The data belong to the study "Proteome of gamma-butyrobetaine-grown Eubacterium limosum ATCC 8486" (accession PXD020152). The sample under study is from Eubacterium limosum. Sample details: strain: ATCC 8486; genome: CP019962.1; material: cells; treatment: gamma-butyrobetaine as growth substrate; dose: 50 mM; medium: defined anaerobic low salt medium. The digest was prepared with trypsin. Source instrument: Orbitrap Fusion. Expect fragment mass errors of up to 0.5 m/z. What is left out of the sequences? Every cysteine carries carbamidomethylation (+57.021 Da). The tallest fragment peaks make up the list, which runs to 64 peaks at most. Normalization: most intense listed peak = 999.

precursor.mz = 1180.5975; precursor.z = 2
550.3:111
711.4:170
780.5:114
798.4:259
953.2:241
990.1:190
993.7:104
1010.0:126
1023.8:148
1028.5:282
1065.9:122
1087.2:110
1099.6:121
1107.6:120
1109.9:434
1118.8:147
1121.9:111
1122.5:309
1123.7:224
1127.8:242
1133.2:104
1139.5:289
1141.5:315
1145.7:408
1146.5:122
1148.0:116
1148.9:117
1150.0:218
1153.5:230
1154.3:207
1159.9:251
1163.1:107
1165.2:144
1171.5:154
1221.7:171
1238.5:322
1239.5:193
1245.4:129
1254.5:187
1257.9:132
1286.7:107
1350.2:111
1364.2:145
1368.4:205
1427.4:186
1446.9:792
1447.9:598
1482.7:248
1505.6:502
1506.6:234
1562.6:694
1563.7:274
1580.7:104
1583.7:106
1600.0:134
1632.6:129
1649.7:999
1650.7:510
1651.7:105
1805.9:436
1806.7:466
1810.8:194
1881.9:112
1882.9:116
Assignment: GADVLVGVSGPGIVTEEMVASMNK
ID confidence: strong, 90%
Formula: C100H170N26O35S2
Calculated mass: 2359.1763 Da
Precursor mass error: +1.7 ppm
Bonds covered: 10 of 23
Residues whose order the peaks leave open: G1-L5, G7-V8, P11-I13, T15-E17, M18-V19, S21-K24
Peak annotations: 550.3 y5; 711.4 b8; 798.4 b9; 953.2 y19(2+); 1122.5 b13; 1123.7 b13 iso1; 1139.5 y10; 1171.5 prec-H2O(2+); 1221.7 b14; 1238.5 y11; 1239.5 y11 iso1; 1505.6 y14; 1506.6 y14 iso1; 1562.6 y15; 1563.7 y15 iso1; 1580.7 b17; 1649.7 y16; 1650.7 y16 iso1; 1805.9 y18; 1806.7 y18 iso1; 1810.8 b19; 1881.9 b20; 1882.9 b20 iso1